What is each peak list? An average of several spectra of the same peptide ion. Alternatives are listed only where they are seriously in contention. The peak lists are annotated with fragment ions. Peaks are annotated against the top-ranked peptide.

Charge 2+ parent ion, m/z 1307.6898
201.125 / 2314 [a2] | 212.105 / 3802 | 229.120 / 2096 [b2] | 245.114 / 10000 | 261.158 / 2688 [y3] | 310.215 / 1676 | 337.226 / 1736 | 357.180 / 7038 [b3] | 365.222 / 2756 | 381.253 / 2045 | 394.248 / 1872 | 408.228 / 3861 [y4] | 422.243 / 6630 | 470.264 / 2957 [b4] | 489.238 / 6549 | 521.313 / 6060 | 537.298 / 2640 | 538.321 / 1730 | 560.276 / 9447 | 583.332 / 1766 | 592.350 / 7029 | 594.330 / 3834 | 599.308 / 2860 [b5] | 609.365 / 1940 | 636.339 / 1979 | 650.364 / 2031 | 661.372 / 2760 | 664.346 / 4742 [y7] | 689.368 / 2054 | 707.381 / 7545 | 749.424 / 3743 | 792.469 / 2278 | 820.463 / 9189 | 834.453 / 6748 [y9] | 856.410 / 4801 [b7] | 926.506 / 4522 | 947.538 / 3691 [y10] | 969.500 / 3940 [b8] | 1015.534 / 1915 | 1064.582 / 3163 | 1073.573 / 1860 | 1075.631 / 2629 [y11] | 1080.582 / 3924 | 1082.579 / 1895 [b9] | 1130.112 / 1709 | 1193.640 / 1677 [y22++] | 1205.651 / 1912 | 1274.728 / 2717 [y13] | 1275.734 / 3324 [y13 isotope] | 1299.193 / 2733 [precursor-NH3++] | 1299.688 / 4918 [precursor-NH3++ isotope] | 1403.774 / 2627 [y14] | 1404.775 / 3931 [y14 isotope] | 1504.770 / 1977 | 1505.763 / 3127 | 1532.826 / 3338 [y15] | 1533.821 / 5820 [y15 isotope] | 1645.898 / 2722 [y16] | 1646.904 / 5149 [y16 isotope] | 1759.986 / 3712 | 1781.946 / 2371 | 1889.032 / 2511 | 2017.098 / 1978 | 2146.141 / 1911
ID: DIQLEQELLEEAQKLGLGAQFGGK
Assignment confidence: almost certain, 99%
Modified residues: none
Theoretical neutral mass: 2613.3650 Da
Share of listed intensity explained: 40%
Backbone bonds with an ion: 15 of 23
Order not shown by the fragments: D1-I2, Q6-E7, A12-Q13, G16-L17, G18-Q20, G22-K24

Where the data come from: Derived from Escherichia coli. How were the ions fragmented? By HCD.